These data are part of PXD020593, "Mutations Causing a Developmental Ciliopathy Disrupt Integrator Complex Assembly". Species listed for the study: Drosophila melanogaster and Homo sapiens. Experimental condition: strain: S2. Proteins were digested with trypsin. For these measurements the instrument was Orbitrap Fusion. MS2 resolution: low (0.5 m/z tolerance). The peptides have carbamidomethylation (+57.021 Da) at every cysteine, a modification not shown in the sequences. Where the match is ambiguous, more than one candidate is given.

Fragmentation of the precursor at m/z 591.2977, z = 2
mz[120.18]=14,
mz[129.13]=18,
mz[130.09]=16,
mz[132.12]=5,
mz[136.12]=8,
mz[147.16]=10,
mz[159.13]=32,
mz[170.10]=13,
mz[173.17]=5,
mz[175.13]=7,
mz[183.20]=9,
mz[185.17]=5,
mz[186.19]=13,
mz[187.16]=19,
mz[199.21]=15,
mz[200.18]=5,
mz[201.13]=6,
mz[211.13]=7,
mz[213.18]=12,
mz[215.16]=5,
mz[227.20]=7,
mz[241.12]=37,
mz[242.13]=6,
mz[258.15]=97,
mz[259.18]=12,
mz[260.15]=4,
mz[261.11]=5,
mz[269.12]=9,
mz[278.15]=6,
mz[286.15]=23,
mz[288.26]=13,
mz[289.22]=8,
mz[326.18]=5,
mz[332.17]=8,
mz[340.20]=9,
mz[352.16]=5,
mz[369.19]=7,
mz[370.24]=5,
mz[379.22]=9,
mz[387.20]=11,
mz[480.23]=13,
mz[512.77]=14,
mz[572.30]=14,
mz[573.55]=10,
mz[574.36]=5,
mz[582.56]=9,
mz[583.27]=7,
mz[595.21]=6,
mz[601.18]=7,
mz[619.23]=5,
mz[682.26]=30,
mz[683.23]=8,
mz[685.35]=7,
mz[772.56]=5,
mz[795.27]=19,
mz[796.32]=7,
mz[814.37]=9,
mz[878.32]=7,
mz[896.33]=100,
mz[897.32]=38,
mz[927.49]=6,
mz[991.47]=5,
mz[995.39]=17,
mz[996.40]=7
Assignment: WVTISDTTMK
Est. probability: 0.99
Molecular formula: C52H84N12O17S; Monoisotopic mass: 1180.5798 Da; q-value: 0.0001; Protein match: BCL7-like (BCL7-like, O76857); Location: 34-43; Species: Drosophila melanogaster; Observed mass: 1180.581 Da; Order not fixed by the main ion series: none
Peak annotations:
y1: 147.16
y2: 278.15
y3: 379.22
y4: 480.23
y5: 595.21
y6: 682.26
y7: 795.27
y8: 896.33
y9: 995.39
b2: 286.15
b3: 387.20
y1-H2O: 129.13
y2-NH3: 261.11
y8-H2O: 878.32
b3-H2O: 369.19
a2: 258.15
precursor-H2O(2+): 582.56
y6 iso1: 683.23
y7 iso1: 796.32
y8 iso1: 897.32
y9 iso1: 996.40